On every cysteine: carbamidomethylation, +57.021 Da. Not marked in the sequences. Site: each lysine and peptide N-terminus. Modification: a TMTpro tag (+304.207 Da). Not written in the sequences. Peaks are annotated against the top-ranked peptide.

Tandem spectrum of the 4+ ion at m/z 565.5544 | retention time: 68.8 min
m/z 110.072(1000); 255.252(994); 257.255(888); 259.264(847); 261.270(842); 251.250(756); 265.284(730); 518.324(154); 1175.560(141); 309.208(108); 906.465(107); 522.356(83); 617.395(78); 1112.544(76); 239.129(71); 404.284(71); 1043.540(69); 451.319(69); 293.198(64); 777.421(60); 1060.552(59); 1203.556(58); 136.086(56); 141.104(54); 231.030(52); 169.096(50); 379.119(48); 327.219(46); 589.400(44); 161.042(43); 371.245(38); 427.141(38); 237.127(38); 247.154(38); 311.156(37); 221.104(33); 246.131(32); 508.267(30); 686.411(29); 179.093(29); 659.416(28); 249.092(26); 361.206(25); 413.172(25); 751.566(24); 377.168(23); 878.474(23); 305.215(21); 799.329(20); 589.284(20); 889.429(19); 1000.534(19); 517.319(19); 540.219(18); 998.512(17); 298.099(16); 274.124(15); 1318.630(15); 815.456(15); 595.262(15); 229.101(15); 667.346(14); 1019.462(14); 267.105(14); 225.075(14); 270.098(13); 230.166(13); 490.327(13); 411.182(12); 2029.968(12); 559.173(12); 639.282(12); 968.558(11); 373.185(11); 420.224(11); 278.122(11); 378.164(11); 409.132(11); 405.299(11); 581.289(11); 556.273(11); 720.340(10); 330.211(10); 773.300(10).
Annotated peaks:
ion	m/z
imm H	110.072
whole tag	305.215
y3^2	330.211
b1	404.284
int HCL	411.182
int CEH	427.141
y1	451.319
a2	490.327
b2	518.324
y2	522.356
int EHCL	540.219
a3	589.400
b3	617.395
y3	659.416
b4	777.421
a5	878.474
b5-NH3	889.429
b5	906.465
a7	1175.560
b7	1203.556
Ranked matches:
  VNVCEHCLVANHAK	0.99
Modifications: only the fixed ones
Precursor mass error: -1.1 ppm
Source protein: Zinc finger protein-like 1 (Zfpl1, A0A9J7FNE3)
Species: Cricetulus griseus
Precursor neutral mass: 2258.188 Da
Residues the ladder does not order: H6-C7, L8-N11

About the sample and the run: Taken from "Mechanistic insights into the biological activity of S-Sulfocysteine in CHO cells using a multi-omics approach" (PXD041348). The sample comes from Cricetulus griseus. Recorded for this sample: run type: fraction series; strain: CHO-K1 GS; material: cells; extract: tryptic peptides, high pH reversed-phase fraction; fraction: fraction 3. Digest: trypsin. Mass spectrometer used: timsTOF Pro.